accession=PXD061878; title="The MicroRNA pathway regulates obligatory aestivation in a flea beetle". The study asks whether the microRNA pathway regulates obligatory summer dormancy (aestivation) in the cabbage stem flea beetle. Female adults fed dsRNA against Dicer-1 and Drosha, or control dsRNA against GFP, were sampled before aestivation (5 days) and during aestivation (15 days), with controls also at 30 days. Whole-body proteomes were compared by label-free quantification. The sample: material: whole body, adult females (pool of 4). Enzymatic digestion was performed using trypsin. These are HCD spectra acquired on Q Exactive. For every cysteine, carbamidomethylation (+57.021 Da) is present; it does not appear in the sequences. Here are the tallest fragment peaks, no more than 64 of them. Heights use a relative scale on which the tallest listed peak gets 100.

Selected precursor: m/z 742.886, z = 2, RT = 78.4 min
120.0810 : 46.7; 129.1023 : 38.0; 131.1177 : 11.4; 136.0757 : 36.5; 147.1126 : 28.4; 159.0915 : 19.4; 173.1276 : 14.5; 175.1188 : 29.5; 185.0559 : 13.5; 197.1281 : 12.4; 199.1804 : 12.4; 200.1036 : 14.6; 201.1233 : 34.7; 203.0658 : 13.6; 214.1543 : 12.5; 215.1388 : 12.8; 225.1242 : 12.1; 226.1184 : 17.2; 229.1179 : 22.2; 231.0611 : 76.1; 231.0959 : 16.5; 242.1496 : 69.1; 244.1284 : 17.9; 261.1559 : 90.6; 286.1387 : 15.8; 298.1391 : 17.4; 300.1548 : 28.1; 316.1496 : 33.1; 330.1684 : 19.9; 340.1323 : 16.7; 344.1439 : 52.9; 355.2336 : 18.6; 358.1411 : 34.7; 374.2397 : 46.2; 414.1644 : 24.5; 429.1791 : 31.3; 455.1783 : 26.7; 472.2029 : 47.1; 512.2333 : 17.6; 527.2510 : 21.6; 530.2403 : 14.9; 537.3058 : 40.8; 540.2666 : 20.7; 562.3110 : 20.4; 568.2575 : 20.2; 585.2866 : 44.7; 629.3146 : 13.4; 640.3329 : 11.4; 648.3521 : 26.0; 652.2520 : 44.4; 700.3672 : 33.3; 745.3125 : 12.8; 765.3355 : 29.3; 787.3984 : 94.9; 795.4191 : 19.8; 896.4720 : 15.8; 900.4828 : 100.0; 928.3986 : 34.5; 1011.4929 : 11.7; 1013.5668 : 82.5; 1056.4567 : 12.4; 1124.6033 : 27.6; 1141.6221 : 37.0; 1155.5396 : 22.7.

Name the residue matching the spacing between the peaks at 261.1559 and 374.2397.
With a residue mass of 113.0841, leucine or isoleucine (L/I) matches the gap of 113.0838.

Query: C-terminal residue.
Lysine (K).

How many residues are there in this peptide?
Residue count: 12.

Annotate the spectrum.
m/z 147.11: y1
m/z 261.16: y2
m/z 374.24: y3
m/z 537.31: y4
m/z 700.37: y5
m/z 787.40: y6
m/z 900.48: y7
m/z 1013.57: y8
m/z 1141.62: y9
m/z 231.06: b2
m/z 344.14: b3
m/z 472.20: b4
m/z 585.29: b5
m/z 129.10: y1-H2O
m/z 244.13: y2-NH3
m/z 1124.60: y9-NH3
m/z 562.31: y9-H2O++
m/z 455.18: b4-NH3
m/z 568.26: b5-NH3
m/z 203.07: a2
m/z 316.15: a3
m/z 173.13: internal LS-CO
m/z 201.12: internal LS
m/z 214.15: internal IQ-CO
m/z 229.12: internal DI
m/z 242.15: internal IQ
m/z 355.23: internal IQL
m/z 414.16: internal SYY
m/z 527.25: internal LSYY
m/z 136.08: imm. Y

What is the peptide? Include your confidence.
N(deam)DIQLLSYYINK - 98%

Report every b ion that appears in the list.
b2, b3, b4 and b5.

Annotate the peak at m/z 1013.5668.
The signal at m/z 1013.5668 is annotated y8: the last 8 residues (LLSYYINK), charge 1+.

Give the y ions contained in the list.
y1, y2, y3, y4, y5, y6, y7, y8 and y9.